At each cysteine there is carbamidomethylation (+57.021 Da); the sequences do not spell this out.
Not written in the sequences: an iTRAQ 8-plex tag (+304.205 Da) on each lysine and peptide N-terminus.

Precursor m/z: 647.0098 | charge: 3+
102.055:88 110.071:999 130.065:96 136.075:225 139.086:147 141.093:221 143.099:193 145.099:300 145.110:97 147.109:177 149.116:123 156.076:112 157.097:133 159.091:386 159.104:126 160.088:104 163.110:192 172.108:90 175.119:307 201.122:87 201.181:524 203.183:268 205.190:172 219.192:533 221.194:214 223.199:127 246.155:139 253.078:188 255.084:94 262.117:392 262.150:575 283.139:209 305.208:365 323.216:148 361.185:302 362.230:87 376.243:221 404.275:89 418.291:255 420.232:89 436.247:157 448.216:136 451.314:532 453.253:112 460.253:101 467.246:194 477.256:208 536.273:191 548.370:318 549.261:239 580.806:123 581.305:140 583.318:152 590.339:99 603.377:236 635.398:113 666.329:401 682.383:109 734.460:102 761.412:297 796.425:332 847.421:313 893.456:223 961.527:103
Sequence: MFVNHLNLPHGEAR
Confidence: high, 99%
Calculated monoisotopic mass: 1938.0201 Da; Precursor mass error: -6.4 ppm; Share of listed intensity explained: 33%; Bonds covered: 10 of 13; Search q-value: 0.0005; Neutral mass: 1938.008 Da
Ions assigned: immonium H = 110.071 | y6 = 666.329 | whole tag = 305.208 | b4 = 796.425 | b12^2+ = 847.421 | y1 = 175.119 | internal-FVN = 361.185 | y7-18 = 761.412 | y8 = 893.456 | b5^2+ = 467.246 | b1 = 436.247 | b2 = 583.318 | b7^2+ isotope = 581.305 | y2 = 246.155 | b7^2+ = 580.806 | b3 = 682.383 | immonium E = 102.055

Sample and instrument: Organism(s): Penaeus vannamei. Sample conditions: material: hepatopancreas; treatment: white spot syndrome virus infection; time: 12 h post infection. Enzymatic digestion was performed using trypsin. Spectra from Q Exactive HF.